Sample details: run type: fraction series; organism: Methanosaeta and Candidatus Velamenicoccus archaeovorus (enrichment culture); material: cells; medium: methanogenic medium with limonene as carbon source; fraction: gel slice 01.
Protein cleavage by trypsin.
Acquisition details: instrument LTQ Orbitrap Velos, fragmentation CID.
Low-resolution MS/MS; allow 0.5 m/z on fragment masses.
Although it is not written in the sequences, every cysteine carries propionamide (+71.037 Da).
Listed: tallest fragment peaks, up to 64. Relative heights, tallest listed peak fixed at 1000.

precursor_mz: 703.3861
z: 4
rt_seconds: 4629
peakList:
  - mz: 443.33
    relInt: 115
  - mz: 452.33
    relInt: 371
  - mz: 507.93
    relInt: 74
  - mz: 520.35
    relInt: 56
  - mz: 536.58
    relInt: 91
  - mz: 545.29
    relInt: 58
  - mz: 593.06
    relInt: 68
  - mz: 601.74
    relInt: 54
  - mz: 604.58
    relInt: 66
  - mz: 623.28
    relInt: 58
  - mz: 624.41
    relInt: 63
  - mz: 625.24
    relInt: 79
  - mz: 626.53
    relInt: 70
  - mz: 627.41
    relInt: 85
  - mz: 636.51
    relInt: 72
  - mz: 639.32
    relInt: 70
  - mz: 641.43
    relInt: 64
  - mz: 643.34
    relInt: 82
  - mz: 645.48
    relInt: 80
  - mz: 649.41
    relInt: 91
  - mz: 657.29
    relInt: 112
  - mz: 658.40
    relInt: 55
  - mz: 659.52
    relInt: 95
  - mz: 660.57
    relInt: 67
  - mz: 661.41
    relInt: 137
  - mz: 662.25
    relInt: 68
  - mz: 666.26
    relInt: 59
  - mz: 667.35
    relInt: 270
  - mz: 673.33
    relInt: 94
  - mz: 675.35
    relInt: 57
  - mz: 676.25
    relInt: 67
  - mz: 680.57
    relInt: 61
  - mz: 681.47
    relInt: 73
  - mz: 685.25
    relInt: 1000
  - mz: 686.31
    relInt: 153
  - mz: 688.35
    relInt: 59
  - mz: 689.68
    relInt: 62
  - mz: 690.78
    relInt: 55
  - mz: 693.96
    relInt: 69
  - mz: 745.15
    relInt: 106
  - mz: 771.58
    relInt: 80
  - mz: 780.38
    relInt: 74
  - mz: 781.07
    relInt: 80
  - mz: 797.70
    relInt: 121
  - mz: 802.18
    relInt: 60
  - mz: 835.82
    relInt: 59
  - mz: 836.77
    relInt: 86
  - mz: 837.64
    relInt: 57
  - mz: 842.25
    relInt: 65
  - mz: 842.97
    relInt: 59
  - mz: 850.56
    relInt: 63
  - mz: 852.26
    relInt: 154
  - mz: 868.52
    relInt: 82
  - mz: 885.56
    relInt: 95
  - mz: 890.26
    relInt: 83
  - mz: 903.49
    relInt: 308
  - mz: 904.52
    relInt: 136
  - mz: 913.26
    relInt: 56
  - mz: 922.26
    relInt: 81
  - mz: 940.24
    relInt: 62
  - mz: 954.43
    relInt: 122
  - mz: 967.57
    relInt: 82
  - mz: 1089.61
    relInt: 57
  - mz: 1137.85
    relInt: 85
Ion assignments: y(8)++ (452.33), y(8) (903.49), b(18)-H2O++ (852.26), b(14)++ (661.41), y(8) isotope (904.52), b(20)++ (954.43), y(14)++ (745.15), b(12) (1137.85), b(6) (627.41), b(9) (868.52), b(10) (967.57), y(18)++ (922.26), y(12)++ (645.48), b(9)-H2O (850.56), y(10)++ (545.29), y(10) (1089.61), y(4) (520.35)
Peptide candidates:
1. DGLVEIGLAVGIIAAQSIGEPGTQLTMR picked at isotope +1	fairly high
Cleavages seen: 9 of 27
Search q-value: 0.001
Order not fixed by the main ion series: D1-I6, G7-A9, G11-I12, I13-A14, A15-Q16, S17-I18, G19-E20, P21-Q24, L25-R28